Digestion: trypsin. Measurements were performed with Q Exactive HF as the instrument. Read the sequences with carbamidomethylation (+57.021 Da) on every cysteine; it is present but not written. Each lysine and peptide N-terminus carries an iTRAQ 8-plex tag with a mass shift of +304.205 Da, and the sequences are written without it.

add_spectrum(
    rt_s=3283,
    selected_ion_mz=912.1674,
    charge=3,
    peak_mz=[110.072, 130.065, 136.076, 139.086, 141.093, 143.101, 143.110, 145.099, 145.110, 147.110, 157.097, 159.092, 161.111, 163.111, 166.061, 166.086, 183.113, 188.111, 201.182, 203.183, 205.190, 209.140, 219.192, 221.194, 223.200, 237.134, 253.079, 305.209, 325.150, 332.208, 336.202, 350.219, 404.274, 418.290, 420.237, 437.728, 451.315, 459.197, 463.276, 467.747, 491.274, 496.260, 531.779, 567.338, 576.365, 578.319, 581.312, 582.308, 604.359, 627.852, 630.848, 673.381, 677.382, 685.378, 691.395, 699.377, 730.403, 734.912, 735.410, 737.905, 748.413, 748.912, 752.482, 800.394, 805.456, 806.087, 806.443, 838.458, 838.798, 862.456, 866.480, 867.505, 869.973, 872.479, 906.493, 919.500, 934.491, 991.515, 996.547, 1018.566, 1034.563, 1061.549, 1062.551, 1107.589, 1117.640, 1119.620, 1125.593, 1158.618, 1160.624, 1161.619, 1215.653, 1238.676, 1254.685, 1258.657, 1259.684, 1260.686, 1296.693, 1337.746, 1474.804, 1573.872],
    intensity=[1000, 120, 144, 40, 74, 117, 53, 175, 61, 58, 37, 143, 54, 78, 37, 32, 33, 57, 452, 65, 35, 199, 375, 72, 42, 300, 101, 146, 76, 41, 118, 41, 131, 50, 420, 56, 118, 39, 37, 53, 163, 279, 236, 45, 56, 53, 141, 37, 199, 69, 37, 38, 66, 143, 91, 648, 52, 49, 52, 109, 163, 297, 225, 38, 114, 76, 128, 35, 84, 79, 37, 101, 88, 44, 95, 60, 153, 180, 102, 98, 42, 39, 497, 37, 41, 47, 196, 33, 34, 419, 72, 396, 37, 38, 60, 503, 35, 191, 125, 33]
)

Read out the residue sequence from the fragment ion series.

Precursor m/z = 912.1674, charge = 3+, neutral mass = 2733.480 Da.

The y series goes from the C-terminus, and its starting value is water plus a proton (19.018):
y? 752.482: +733.464 = a gap (residues unknown)
y? 867.505: +115.023 = D
y? 996.547: +129.042 = E
y? 1125.593: +129.046 = E
y? 1238.676: +113.083 = L/I
y? 1337.746: +99.070 = V
y? 1474.804: +137.058 = H
y? 1573.872: +99.068 = V
Gap from the last y ion to MH+: 1160.62 = a gap (residues unknown)

Reading from the N-terminal end, the b series starts at a proton (1.007):
b1 420.237: +419.230 = D with the terminal +304.21
b2 491.274: +71.037 = A
b3 604.359: +113.085 = L/I
b4 691.395: +87.036 = S
b5 748.413: +57.018 = G
b6 934.491: +186.078 = W
b7 991.515: +57.024 = G
b8 1062.551: +71.036 = A
b9 1161.619: +99.068 = V
b10 1260.686: +99.067 = V

So far the sequence reads DALSGWGAVVHVLEED[733.464 Da], with masses in place of the unread parts. Any L could be I.

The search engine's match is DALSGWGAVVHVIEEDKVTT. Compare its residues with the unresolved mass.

Gap 733.464 -> K[+304.2054]VTT (733.464)
Whole peptide: calculated 2733.480 Da, measured 2733.480.

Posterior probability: 99%
Explained peaks:
  752.482 y(4)
  867.505 y(5)
  996.547 y(6)
  1125.593 y(7)
  1238.676 y(8)
  1337.746 y(9)
  1474.804 y(10)
  737.905 y(10)²⁺
  1573.872 y(11)
  420.237 b(1)
  491.274 b(2)
  604.359 b(3)
  691.395 b(4)
  748.413 b(5)
  934.491 b(6)
  991.515 b(7)
  1062.551 b(8)
  1161.619 b(9)
  1260.686 b(10)
  699.377 b(11)²⁺
  748.912 b(12)²⁺
  805.456 b(13)²⁺
  869.973 b(14)²⁺
  1107.589 y(7)-H2O
  673.381 b(4)-H2O
  730.403 b(5)-H2O
  463.276 a(2)
  576.365 a(3)
  906.493 precursor-NH3³⁺
  209.140 int(VH-CO)
  237.134 int(VH)
  336.202 int(VVH)
  350.219 int(HVI)
  110.072 Imm-H
  159.092 Imm-W